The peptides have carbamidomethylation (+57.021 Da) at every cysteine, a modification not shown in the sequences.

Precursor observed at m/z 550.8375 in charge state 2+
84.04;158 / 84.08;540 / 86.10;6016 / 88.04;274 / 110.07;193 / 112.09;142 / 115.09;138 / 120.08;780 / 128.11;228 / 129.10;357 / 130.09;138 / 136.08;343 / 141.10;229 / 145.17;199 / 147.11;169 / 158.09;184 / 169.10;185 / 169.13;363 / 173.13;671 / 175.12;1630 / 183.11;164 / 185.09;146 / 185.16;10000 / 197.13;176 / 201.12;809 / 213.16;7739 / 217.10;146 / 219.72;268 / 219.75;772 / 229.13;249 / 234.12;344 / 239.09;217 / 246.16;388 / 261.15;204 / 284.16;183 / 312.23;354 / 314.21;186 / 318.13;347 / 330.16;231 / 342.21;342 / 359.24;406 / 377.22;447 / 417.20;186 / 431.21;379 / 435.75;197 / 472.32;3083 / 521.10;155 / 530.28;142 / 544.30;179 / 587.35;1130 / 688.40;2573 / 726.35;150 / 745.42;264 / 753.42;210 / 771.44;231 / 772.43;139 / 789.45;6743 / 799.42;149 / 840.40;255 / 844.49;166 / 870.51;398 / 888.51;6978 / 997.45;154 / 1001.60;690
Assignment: VLVTTDLLAR (prob. 99%)
Modifications: none | Error: +0.3 ppm | Share of listed intensity explained: 86% | Bonds covered: 9 of 9 | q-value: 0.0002 | From protein: RNA helicase (PF3D7_1468700, Q8IKF0) | Residues: 315-324 | Stretches of unproven order: none
Fragment ions: 86.10 [imm. L/I]; 88.04 [imm. D]; 112.09 [imm. R-NH3]; 158.09 [y1-NH3]; 173.13 [internal VT-CO]; 175.12 [y1]; 183.11 [internal VT-H2O]; 185.16 [a2]; 201.12 [internal VT]; 213.16 [b2]; 229.13 [y2-NH3]; 246.16 [y2]; 312.23 [b3]; 314.21 [internal LVT]; 318.13 [internal TTD]; 330.16 [internal TDL]; 342.21 [y3-NH3]; 359.24 [y3]; 417.20 [internal VTTD]; 431.21 [internal TTDL]; 435.75 [y8-H2O++]; 472.32 [y4]; 587.35 [y5]; 688.40 [y6]; 771.44 [y7-H2O]; 789.45 [y7]; 870.51 [y8-H2O]; 888.51 [y8]; 1001.60 [y9]

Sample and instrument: The sample under study is from Plasmodium falciparum 3D7. Parasite lysates (NP-40) immunoprecipitated with Myc-Trap beads; eluates stacked on SDS-PAGE, in-gel trypsin digestion; LC-MS/MS on Q Exactive HF with HCD fragmentation. Recorded for this sample: genotype: episomal PfRbx1-myc expression; treatment: Myc-Trap immunoprecipitation; extract: anti-Myc immunoprecipitate eluate. Digest: trypsin. The fragmentation method was HCD, and the measurements were made on Q Exactive HF.